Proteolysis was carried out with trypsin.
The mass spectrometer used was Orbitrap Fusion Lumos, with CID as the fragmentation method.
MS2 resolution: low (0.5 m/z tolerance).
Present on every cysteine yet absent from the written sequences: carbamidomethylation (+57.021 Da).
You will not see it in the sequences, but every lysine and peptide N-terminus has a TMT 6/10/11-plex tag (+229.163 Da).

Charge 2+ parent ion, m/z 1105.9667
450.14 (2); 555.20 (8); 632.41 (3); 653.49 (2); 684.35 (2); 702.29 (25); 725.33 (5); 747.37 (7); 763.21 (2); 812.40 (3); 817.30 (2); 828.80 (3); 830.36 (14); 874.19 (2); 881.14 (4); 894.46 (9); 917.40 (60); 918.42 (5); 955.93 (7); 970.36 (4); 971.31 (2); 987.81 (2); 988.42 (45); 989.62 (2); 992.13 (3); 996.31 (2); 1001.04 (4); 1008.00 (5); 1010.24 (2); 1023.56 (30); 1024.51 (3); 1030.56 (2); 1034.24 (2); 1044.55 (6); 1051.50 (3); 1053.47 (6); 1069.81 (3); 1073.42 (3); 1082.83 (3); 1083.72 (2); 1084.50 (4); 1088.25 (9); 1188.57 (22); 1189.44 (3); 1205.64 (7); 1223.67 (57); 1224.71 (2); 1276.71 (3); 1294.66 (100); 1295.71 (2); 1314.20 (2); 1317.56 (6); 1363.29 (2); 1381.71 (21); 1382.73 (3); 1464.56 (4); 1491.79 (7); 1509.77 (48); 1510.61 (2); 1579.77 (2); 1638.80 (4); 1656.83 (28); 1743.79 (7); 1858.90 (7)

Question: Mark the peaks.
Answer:
555.20  y5
702.29  y6 +F
830.36  y7 +Q
917.40  y8 +S
988.42  y9 +A
1188.57  y11 +SL
1317.56  y12 +E
1464.56  y13 +F
1579.77  y14 +D
632.41  b4
747.37  b5 +D
894.46  b6 +F
1023.56  b7 +E
1223.67  b9 +SL
1294.66  b10 +A
1381.71  b11 +S
1509.77  b12 +Q
1656.83  b13 +F
1743.79  b14 +S
1858.90  b15 +D
450.14  y4-H2O
684.35  y6-H2O
812.40  y7-H2O
970.36  y9-H2O
1084.50  y10-NH3
1205.64  b9-H2O
1276.71  b10-H2O
1491.79  b12-H2O
1638.80  b13-H2O
918.42  y8 isotope
1024.51  b7 isotope
1189.44  y11 isotope
1224.71  b9 isotope
1295.71  b10 isotope
1382.73  b11 isotope
1510.61  b12 isotope

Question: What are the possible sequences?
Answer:
#1 SGEEDFESLASQFSDCSS - 0.99

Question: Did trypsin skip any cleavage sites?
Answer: Count: 0.

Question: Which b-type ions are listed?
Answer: b4, b5, b6, b7, b9, b10, b11, b12, b13, b14 and b15.

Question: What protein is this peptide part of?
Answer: Peptidyl-prolyl cis-trans isomerase NIMA-interacting 1 (PIN1, Q13526), residues 98 to 115.